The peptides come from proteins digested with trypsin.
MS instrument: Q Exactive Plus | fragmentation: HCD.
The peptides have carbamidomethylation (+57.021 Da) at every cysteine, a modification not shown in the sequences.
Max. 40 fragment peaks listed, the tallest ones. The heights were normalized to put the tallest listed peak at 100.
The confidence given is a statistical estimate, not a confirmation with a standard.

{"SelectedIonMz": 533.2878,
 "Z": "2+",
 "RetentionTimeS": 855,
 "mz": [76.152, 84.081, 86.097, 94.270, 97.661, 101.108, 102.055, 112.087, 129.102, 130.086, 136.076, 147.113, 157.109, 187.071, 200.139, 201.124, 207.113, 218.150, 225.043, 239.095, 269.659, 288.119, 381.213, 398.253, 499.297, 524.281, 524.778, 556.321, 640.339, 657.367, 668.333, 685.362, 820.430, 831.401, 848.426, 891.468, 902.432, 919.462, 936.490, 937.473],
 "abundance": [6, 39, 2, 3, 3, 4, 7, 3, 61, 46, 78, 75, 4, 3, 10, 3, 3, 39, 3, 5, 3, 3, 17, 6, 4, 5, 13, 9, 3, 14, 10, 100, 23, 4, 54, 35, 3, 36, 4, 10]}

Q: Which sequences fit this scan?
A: RIQTGEYAK - 99%

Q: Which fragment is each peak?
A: 84.081 Imm-K-17 | 86.097 Imm-L/I | 101.108 Imm-K | 102.055 Imm-E | 112.087 Imm-R-17 | 129.102 y1-18 | 130.086 y1-17 | 136.076 Imm-Y | 147.113 y1 | 187.071 int. GE | 200.139 y2-18 | 201.124 y2-17 | 218.150 y2 | 269.659 b5-18^2+ | 288.119 int. TGE | 381.213 y3 | 398.253 b3 | 499.297 b4 | 524.281 prec-18^2+ | 524.778 prec-17^2+ | 556.321 b5 | 657.367 a6 | 685.362 b6 | 820.430 a7 | 831.401 b7-17 | 848.426 b7 | 891.468 a8 | 902.432 b8-17 | 919.462 b8

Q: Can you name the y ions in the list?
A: y1, y2 and y3.

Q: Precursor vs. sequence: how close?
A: The calculated m/z equals 533.2880; accordingly, the error equals -0.4 ppm.